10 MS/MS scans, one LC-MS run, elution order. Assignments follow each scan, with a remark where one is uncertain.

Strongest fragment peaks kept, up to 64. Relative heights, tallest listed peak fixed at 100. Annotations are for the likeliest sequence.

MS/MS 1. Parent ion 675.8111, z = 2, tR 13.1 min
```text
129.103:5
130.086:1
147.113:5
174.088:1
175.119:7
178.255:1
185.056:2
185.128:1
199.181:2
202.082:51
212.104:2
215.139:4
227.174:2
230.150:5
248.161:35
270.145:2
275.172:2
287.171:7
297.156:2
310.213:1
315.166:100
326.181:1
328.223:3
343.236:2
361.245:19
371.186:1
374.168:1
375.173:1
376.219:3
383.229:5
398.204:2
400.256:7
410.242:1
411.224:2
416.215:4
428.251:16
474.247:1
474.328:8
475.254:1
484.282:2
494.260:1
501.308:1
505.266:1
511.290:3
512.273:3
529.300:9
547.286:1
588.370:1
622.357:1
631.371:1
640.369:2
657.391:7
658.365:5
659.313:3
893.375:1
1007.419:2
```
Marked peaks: 147.11: y1 +K; 275.17: y2 +Q; 547.29: y5 +SQG; 893.38: y8 +DC[+57.0215]A; 1007.42: y9 +N; 129.10: y1-H2O; 130.09: y1-NH3; 315.17: y3-NH3; 212.10: b3-H2O
Best hit: ASALNDC[+57.0215]ASQGQK at M+1 (tentative)

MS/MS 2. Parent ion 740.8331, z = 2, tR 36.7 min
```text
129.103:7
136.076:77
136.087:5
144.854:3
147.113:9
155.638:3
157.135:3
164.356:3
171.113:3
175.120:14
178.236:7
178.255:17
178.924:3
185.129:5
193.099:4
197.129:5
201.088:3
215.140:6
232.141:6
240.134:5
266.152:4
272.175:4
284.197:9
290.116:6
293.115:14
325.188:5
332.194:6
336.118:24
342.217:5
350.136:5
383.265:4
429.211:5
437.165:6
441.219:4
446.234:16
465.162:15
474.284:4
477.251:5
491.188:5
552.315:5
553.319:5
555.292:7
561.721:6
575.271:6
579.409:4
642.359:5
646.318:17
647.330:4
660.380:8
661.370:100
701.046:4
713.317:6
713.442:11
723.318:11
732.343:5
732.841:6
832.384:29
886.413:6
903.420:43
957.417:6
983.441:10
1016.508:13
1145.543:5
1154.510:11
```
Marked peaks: 147.11: y1 +K; 332.19: y3 +GQ; 446.23: y4 +N; 575.27: y5 +E; 646.32: y6 +A; 832.38: y8 +GE; 903.42: y9 +A; 1016.51: y10 +I; 1145.54: y11 +E; 336.12: b3 +N[+0.9840]GY; 465.16: b4 +E; 129.10: y1-H2O; 429.21: y4-NH3; 437.17: a4; 350.14: internal GYE; 136.08: Imm-Y
Best hit: N[+0.9840]GYEIAGEAENGQK (good)

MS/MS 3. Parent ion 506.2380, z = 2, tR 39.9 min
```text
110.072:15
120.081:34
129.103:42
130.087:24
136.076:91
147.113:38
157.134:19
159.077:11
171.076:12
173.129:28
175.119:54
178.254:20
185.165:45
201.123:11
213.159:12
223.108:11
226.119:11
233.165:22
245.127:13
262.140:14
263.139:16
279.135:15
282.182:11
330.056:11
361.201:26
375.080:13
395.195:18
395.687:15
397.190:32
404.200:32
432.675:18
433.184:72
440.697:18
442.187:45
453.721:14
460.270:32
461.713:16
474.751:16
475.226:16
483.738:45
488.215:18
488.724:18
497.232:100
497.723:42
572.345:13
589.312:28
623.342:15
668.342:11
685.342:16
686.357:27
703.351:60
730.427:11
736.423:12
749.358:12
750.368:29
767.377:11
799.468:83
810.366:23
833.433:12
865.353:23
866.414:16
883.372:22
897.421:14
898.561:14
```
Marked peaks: 175.12: y1 +R; 361.20: y2 +W; 460.27: y3 +V; 589.31: y4 +E; 703.35: y5 +N; 866.41: y6 +Y; 685.34: y5-H2O; 497.23: parent-NH3++; 136.08: Imm-Y
Best hit: GSYNEVWR at M+1 (firm)

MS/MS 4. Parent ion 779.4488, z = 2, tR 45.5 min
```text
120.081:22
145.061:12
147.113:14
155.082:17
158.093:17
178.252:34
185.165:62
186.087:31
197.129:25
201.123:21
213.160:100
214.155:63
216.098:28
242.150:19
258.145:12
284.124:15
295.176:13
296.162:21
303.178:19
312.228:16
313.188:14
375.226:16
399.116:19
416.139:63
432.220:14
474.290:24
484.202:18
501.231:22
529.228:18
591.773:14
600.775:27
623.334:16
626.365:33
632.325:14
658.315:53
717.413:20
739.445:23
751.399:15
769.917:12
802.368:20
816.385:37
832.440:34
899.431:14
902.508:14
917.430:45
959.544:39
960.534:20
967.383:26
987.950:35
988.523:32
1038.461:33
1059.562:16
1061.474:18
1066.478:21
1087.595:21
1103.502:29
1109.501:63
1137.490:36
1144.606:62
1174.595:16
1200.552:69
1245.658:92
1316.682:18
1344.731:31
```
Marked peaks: 147.11: y1 +K; 626.37: y6; 739.45: y7 +I; 902.51: y8 +Y; 1087.60: y11 +GAG; 1144.61: y12 +G; 1245.66: y13 +T; 623.33: y13++; 1344.73: y14 +V; 213.16: b2 +VL; 312.23: b3 +V; 185.17: a2; 186.09: internal GGA; 216.10: internal TGG; 258.15: internal VTG
Best hit: VLVTGGAGYIGSHVVK at M+1 (firm)

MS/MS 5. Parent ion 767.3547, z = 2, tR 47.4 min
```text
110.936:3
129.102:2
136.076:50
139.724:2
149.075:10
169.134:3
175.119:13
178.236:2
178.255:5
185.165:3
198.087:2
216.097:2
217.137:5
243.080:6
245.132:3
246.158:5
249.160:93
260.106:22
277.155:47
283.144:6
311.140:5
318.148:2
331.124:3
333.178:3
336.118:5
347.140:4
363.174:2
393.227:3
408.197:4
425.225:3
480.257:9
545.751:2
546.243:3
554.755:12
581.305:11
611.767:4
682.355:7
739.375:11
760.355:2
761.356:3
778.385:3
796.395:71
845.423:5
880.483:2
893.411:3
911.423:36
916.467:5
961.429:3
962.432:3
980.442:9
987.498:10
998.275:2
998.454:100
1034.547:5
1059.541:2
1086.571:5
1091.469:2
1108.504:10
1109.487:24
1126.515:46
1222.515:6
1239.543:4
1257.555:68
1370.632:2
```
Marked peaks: 175.12: y1 +R; 246.16: y2 +A; 393.23: y3 +F; 480.26: y4 +S; 581.31: y5 +T; 682.36: y6 +T; 739.38: y7 +G; 796.40: y8 +G; 911.42: y9 +N[+0.9840]; 998.45: y10 +S; 1126.52: y11 +Q; 1257.56: y12 +M; 1370.63: y13 +I; 277.16: b2 +YI; 408.20: b3 +M; 778.39: y8-H2O; 893.41: y9-H2O; 980.44: y10-H2O; 1108.50: y11-H2O; 1109.49: y11-NH3; 554.76: y11-H2O++; 1239.54: y12-H2O; 249.16: a2; 198.09: internal QS-H2O; 216.10: internal QS; 217.14: internal IM-CO; 245.13: internal IM; 260.11: internal MQ; 331.12: internal QSN[+0.9840]; 347.14: internal MQS; 136.08: Imm-Y
Best hit: YIMQSN[+0.9840]GGTTSFAR (firm)

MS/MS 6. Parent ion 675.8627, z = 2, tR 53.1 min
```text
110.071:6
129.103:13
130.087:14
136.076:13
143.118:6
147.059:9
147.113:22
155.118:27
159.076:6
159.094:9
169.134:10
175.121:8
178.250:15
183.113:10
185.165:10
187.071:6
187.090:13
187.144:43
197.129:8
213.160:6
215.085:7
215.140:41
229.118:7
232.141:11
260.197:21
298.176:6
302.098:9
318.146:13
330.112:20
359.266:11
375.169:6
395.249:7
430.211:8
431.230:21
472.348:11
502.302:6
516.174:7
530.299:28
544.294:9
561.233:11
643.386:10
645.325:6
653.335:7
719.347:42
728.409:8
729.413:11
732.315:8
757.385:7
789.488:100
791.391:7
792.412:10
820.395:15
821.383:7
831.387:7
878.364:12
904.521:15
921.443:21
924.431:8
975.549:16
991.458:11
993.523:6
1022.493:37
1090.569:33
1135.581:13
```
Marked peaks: 175.12: y1 +R; 232.14: y2 +G; 719.35: y6; 820.40: y7 +T; 921.44: y8 +T; 1022.49: y9 +T; 1135.58: y10 +I; 215.14: b2 +TL; 728.41: b7; 197.13: b2-H2O; 187.14: a2; 729.41: b7 M+1
Best hit: TLITTTPEFNGR at M+1 (firm)

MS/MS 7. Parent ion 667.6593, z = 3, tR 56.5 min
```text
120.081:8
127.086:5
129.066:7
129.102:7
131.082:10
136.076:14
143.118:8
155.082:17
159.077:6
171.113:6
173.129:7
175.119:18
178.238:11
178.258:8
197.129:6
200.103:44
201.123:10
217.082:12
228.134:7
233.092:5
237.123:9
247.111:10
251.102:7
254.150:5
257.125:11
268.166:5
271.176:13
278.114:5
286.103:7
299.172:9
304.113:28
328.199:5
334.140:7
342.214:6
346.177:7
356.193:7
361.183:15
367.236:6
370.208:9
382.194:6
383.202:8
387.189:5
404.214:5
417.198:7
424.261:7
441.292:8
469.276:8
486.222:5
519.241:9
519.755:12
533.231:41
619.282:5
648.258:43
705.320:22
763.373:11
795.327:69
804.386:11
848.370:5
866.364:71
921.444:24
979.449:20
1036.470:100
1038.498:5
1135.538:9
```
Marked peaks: 404.21: y3 +QEK; 519.24: y4 +D; 705.32: y5 +W; 804.39: y6 +V; 159.08: b2 +GT; 921.44: b9; 129.10: y1-H2O; 387.19: y3-NH3; 131.08: a2; 228.13: a3; 120.08: Imm-F
Best hit: GTPERPGPEFQVWDQEK at M+1 (good)

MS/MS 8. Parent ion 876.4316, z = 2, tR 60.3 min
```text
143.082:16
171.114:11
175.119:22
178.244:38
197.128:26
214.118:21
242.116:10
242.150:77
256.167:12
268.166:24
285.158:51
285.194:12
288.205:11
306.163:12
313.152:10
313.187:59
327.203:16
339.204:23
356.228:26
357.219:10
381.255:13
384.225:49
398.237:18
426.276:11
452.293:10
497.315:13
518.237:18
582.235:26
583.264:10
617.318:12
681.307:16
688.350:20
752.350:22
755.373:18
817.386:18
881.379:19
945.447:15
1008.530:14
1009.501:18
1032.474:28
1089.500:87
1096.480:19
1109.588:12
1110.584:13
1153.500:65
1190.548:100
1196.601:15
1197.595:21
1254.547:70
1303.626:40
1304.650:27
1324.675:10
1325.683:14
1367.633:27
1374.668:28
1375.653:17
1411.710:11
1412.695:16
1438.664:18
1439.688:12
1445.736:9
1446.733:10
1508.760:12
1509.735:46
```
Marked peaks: 175.12: y1 +R; 306.16: y2 +M; 582.24: y4 +EM[+15.9949]; 681.31: y5 +V; 752.35: y6 +A; 881.38: y7 +E; 1096.48: y9 +SQ; 1153.50: y10 +G; 1254.55: y11 +T; 1367.63: y12 +L; 1438.66: y13 +A; 143.08: b2 +AA; 242.15: b3 +V; 313.19: b4 +A; 384.23: b5 +A; 497.32: b6 +L; 518.24: y4-CH4SO; 688.35: y6-CH4SO; 817.39: y7-CH4SO; 945.45: y8-CH4SO; 1032.47: y9-CH4SO; 1089.50: y10-CH4SO; 1190.55: y11-CH4SO; 1303.63: y12-CH4SO; 1374.67: y13-CH4SO; 285.19: a4; 356.23: a5; 256.17: internal AAL
Best hit: AAVAALTGSQEAVEM[+15.9949]MR at M+1 (good); else AAVAALTGSQEAVEMM[+15.9949]R at M+1 (speculative)

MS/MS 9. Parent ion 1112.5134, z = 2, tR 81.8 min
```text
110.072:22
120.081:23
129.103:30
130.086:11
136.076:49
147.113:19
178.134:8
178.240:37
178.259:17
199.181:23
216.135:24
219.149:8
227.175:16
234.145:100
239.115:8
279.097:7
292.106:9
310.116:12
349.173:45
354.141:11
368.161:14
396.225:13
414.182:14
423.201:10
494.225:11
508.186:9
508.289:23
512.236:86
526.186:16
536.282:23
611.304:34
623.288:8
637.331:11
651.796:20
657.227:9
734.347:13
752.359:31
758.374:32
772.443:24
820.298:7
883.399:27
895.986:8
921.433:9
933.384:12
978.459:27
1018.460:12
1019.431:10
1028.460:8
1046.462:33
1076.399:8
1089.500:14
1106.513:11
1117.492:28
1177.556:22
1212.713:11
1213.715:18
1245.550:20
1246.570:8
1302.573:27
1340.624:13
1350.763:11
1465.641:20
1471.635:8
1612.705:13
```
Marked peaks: 147.11: y1 +K; 234.15: y2 +S; 349.17: y3 +D; 512.24: y4 +Y; 611.30: y5 +V; 758.37: y6 +F; 921.43: y7 +Y; 978.46: y8 +G; 1106.51: y9 +Q; 1177.56: y10 +A; 1340.62: y11 +Y; 227.18: b2 +II; 536.28: b5 +GDH; 637.33: b6 +T; 752.36: b7 +D; 883.40: b8 +M; 1046.46: b9 +Y; 1117.49: b10 +A; 1245.55: b11 +Q; 623.29: b11++; 1302.57: b12 +G; 651.80: b12++; 1465.64: b13 +Y; 1612.71: b14 +F; 129.10: y1-H2O; 130.09: y1-NH3; 216.14: y2-H2O; 494.23: y4-H2O; 1089.50: y9-NH3; 734.35: b7-H2O; 1028.46: b9-H2O; 199.18: a2; 508.29: a5; 239.12: internal HT; 279.10: internal YD; 310.12: internal GDH; 354.14: internal DHT; 368.16: internal GYF; 423.20: internal IGDH; 110.07: Imm-H; 120.08: Imm-F; 136.08: Imm-Y
Best hit: IIGDHTDMYAQGYFVYDSK at M+1 (firm)

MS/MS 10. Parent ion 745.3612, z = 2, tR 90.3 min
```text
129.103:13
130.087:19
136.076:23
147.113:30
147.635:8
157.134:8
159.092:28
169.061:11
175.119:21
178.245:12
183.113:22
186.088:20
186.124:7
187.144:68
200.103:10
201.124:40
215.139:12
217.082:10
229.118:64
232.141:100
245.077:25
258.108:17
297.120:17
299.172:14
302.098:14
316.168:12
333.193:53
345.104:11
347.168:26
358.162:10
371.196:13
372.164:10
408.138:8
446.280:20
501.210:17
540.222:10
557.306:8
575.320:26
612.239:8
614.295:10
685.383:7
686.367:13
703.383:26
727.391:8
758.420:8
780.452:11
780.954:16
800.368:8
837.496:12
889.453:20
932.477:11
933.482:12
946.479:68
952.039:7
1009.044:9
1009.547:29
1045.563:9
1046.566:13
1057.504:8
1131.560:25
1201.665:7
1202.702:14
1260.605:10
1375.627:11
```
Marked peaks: 147.11: y1 +K; 333.19: y2 +W; 446.28: y3 +L; 575.32: y4 +E; 703.38: y5 +Q; 889.45: y6 +W; 946.48: y7 +G; 1131.56: y9 +GQ; 1260.61: y10 +E; 1375.63: y11 +D; 229.12: b2 +LD; 358.16: b3 +E; 129.10: y1-H2O; 130.09: y1-NH3; 316.17: y2-NH3; 557.31: y4-H2O; 1057.50: y8-NH3; 201.12: a2; 302.10: internal DEG; 371.20: internal QEL; 372.16: internal QGW; 501.21: internal GWQE; 159.09: Imm-W
Best hit: LDEGQGWQELWK at M+1 (firm)

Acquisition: organism=Moorella thermoacetica ATCC 39073. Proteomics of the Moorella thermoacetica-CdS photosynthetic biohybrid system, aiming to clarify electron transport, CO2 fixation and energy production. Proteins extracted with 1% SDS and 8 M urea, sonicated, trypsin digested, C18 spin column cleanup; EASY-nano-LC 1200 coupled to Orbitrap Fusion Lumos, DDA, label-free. The proteins underwent trypsin digestion. MS/MS on Orbitrap Fusion Lumos, fragmentation by HCD.